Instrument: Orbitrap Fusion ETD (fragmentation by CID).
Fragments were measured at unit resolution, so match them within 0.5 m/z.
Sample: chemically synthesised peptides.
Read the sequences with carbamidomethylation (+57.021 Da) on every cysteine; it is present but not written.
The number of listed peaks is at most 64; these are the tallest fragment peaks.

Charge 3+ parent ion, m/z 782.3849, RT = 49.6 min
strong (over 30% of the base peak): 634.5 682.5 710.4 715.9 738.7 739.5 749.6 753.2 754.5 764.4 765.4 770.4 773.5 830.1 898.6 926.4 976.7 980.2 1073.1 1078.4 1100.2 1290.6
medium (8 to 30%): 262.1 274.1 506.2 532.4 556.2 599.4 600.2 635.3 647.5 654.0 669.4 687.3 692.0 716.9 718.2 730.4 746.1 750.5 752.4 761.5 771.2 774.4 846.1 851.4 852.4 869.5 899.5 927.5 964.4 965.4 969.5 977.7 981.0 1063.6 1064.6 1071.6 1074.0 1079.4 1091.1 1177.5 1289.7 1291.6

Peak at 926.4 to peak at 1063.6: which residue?
The distance between the peaks is 137.2, which fits the residue mass of histidine (H), 137.1.

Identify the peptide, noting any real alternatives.
VTWYHLYDGFHGSIIFFDK
Posterior probability: 99%
Other contenders: none

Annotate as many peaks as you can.
y11++	634.5
y17+++	715.9
y15++	898.6
y13++	773.5
y17++	1073.1
y16++	980.2
y14++	830.1
b8	1078.4
y8	926.4
y18+++	749.6
b12++	738.7
b18++	1100.2
b11++	710.4
y8 M+1	927.5
y9++ or b4-H2O	532.4
b8 M+1	1079.4
b5	687.3
b18-H2O++	1091.1
y7-H2O	851.4
y5	669.4
y12++	692.0
y16+++	654.0
y7	869.5
y2	262.1
y4	556.2
y15+++	599.4
y9	1063.6
y7-H2O M+1	852.4

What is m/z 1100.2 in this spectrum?
You are looking at b18++ at m/z 1100.2, which corresponds to the first 18 residues (VTWYHLYDGFHGSIIFFD), charge 2+.

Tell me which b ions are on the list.
b5, b8, b11, b12 and b18.